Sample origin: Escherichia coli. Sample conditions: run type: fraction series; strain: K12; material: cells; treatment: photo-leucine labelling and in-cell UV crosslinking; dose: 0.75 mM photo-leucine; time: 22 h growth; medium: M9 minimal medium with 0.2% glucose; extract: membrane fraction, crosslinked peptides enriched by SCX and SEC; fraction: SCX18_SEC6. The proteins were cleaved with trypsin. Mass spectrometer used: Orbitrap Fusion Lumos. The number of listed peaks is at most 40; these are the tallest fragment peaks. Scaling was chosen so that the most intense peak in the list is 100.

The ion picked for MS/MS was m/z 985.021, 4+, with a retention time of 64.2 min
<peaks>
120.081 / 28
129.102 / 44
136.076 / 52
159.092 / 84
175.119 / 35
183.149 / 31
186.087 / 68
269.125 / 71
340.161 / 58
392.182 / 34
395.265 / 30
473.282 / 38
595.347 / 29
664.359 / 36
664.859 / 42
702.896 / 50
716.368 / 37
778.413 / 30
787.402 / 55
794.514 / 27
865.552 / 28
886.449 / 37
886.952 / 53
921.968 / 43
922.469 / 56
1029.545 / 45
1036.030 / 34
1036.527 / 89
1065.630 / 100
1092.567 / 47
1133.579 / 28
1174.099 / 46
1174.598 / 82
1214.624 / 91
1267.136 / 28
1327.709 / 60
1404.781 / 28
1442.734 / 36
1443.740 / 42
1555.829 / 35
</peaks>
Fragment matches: [(175.12, "y1"), (473.28, "y4"), (716.37, "y6"), (787.40, "y7"), (1029.55, "y9"), (1214.62, "y11"), (1327.71, "y12"), (664.36, "y12^2+"), (1442.73, "y13"), (1555.83, "y14"), (778.41, "y14^2+"), (886.45, "y16^2+"), (921.97, "y17^2+"), (1036.03, "y19^2+"), (1092.57, "y20^2+"), (1174.10, "y21^2+"), (1267.14, "y22^2+"), (794.51, "b7"), (865.55, "b8"), (1065.63, "b10"), (1404.78, "b14"), (702.90, "b14^2+"), (186.09, "internal NA"), (269.13, "internal PGN"), (340.16, "internal PGNA"), (392.18, "internal YLD"), (395.27, "internal PLLA"), (595.35, "internal PLLAAE"), (136.08, "immonium Y"), (159.09, "immonium W"), (664.86, "y12^2+ isotope"), (886.95, "y16^2+ isotope"), (922.47, "y17^2+ isotope"), (1174.60, "y21^2+ isotope"), (1443.74, "y13 isotope")]
Ranked matches:
1. KTLQPLLAAEPGNAWYLDLATDIDLGQNKANEAINR, 99%
Elemental formula: C174H278N48O56
Theoretical neutral mass: 3936.0381 Da
Share of listed intensity explained: 88%
Bond coverage: 18 of 35
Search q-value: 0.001
Protein: Beta-barrel assembly-enhancing protease (bepA, Q8XAD2)
Taxon: Escherichia coli
Observed mass: 3936.055 Da
Order not fixed by the main ion series: K1-L7, A9-E10, P11-A14, D18-L19, T21-D22, G26-Q27, N28-K29, N31-E32, A33-N35